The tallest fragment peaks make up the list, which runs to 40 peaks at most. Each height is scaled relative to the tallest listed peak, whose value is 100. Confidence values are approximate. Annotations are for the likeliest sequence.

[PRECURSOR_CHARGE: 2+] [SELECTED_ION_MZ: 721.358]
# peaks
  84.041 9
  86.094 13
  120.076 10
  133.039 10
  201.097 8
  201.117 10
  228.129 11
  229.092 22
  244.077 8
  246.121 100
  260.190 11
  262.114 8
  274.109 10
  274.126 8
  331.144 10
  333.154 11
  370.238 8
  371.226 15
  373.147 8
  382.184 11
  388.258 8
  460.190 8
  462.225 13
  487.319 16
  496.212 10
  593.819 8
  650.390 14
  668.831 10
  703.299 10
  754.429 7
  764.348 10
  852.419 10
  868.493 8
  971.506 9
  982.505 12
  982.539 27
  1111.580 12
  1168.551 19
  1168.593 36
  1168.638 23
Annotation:
y3 +QIK	388.258
y4 +V	487.319
y5 +Y	650.390
y7 +FA	868.493
y8 +N	982.539
y9 +E	1111.580
y10 +G	1168.593
b2 +C(cam)I	274.126
b3 +G	331.144
b4 +E	460.190
y3-17	371.226
b6-18	703.299
internal-NFA	333.154
Imm-L/I	86.094
Top candidate: C(cam)IGENFAYVQIK [0.99]
Mods: carbamidomethylation on C1
Backbone bonds with an ion: 7 of 11
Protein match: Lanosterol 14-alpha demethylase (CYP51A1, Q16850)
Position in protein: 455-466
Organism: Homo sapiens

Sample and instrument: The sample was prepared from Homo sapiens. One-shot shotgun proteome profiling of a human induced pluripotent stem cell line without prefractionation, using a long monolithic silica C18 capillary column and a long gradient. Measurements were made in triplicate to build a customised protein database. Sample conditions: strain: 201B7 induced pluripotent stem cell line (passage 32); material: cell lysate tryptic digest. For digestion, trypsin was used. Analysis was carried out on TripleTOF 5600.